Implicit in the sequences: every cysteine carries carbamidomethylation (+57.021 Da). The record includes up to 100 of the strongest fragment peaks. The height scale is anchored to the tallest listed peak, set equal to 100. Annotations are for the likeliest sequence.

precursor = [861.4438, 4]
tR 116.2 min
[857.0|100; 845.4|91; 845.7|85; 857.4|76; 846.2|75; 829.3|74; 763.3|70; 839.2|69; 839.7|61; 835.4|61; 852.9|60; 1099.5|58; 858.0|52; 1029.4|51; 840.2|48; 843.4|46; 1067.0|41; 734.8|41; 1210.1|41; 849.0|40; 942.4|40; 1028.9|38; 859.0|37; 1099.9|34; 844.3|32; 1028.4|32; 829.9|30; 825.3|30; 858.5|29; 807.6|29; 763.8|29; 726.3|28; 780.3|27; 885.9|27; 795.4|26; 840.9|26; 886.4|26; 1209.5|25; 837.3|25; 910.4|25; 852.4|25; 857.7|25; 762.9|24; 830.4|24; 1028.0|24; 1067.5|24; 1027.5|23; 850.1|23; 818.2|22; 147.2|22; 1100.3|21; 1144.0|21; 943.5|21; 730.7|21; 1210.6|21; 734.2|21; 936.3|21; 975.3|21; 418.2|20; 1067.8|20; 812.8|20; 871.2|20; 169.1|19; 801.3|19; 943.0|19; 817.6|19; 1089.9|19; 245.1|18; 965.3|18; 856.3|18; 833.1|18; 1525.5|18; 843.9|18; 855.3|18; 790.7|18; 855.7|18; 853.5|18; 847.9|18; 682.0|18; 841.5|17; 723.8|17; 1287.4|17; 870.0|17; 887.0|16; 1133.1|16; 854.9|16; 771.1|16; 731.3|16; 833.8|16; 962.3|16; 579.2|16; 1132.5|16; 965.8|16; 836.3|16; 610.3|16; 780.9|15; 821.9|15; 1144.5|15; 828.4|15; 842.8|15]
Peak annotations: 245.1 (b(2)), 418.2 (y(8)²⁺), 610.3 (y(6)), 723.8 (b(15)²⁺), 734.2 (b(7)), 835.4 (y(8)), 836.3 (y(8) iso1), 837.3 (b(17)²⁺), 839.2 (y(25)³⁺), 857.0 (precursor-H2O⁴⁺), 871.2 (b(8)), 885.9 (y(17)²⁺), 910.4 (b(9)-H2O), 942.4 (y(18)²⁺), 1028.0 (y(20)²⁺), 1028.9 (y(31)³⁺), 1067.0 (y(32)³⁺), 1099.5 (y(33)³⁺), 1133.1 (y(22)²⁺), 1144.0 (b(23)²⁺), 1210.1 (y(24)²⁺)
Top candidate: M(+15.99)PDGGYPHGPPGPLGLLGVRPGM(+15.99)PPQPQGPAPLR (very strong)
Modifications: oxidation on M1 and oxidation on M23
Explained intensity: 24%
Bonds covered: 15 of 33
Protein match: Zinc finger RNA-binding protein (Zfr, O88532)
Taxon: Mus musculus
Observed mass: 3441.746 Da
Stretches of unproven order: G4-P7, P11-G12, P13-L14, G18-M23, P24-Q26, P27-Q28, G29-R34

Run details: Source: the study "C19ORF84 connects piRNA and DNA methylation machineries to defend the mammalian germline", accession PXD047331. The specimen is from Mus musculus. Enzymatic digestion was performed using trypsin. Note that the data were acquired on Orbitrap Fusion Lumos with HCD fragmentation. Fragment m/z values are accurate only to about 0.5.